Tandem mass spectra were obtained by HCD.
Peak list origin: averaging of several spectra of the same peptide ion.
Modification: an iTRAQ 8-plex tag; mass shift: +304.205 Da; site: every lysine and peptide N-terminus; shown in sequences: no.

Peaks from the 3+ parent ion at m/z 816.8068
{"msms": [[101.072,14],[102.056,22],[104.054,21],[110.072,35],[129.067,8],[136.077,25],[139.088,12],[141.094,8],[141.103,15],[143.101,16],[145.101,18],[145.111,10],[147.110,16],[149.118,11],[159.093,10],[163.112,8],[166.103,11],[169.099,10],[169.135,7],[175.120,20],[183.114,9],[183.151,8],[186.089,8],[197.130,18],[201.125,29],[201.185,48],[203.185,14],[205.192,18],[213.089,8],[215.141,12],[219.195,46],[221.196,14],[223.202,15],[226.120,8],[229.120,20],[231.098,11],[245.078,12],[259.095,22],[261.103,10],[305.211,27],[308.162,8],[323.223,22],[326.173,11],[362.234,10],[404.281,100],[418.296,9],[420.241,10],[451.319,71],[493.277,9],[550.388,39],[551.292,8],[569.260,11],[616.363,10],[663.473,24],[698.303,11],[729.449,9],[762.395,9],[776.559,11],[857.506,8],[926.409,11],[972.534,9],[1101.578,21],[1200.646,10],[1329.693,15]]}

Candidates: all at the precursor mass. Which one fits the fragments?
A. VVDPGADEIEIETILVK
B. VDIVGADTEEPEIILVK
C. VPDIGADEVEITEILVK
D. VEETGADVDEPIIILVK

Chosen: C (VPDIGADEVEITEILVK). Series b and y, matched ions: 7 for A, 5 for B, 12 for C and 5 for D.

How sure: confident
Fragment annotation: 404.281 b1, 451.319 y1, 550.388 y2, 305.211 intact tag, 663.473 y3, 102.056 imm. E, 1101.578 b8, 1329.693 b10, 326.173 internal PDI, 776.559 y4, 569.260 internal PDIGAD, 616.363 b3, 1200.646 b9, 729.449 b4, 972.534 b7, 857.506 b6